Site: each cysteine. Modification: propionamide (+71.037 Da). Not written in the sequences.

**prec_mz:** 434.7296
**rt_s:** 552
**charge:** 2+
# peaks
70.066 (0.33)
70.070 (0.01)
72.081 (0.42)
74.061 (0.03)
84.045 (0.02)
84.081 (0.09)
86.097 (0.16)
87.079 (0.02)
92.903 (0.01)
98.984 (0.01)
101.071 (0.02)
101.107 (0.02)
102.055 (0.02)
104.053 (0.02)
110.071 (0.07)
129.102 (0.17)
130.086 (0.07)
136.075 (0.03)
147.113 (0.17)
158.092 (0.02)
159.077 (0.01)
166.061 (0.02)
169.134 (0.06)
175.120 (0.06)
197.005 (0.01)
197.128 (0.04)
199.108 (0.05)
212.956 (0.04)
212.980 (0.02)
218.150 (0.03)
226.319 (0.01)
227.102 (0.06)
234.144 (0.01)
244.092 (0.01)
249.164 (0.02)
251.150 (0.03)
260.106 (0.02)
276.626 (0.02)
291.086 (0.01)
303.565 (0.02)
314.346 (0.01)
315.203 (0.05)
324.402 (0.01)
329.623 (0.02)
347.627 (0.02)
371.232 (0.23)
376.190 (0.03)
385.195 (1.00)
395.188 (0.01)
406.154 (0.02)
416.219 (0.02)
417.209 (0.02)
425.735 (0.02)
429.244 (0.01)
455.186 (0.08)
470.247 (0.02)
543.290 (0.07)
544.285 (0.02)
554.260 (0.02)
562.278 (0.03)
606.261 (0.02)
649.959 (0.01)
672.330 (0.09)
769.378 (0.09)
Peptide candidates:
* VPENNPAK, near certain
Mass error: -0.4 ppm | Matched intensity: 72% | Backbone bonds with an ion: 7 of 7 | Observed mass: 867.445 Da
Explained peaks:
147.11: y1
218.15: y2
315.20: y3
429.24: y4
543.29: y5
672.33: y6
769.38: y7
385.20: y7^2
197.13: b2
554.26: b5
129.10: y1-18
130.09: y1-17
376.19: y7-18^2
169.13: a2
199.11: int. PE-28
227.10: int. PE
244.09: int. EN
455.19: int. PENN
70.07: immonium P
72.08: immonium V
84.05: immonium E-18
84.08: immonium K-17
101.11: immonium K
102.06: immonium E

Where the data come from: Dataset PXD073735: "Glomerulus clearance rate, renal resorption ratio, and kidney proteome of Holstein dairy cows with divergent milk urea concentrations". Organism(s): Bos taurus. Experimental condition: strain: German Holstein; material: kidney cortex and medulla; medium: total mixed ration, 15% crude protein. Cleavage enzyme: trypsin. Run on Q Exactive HF.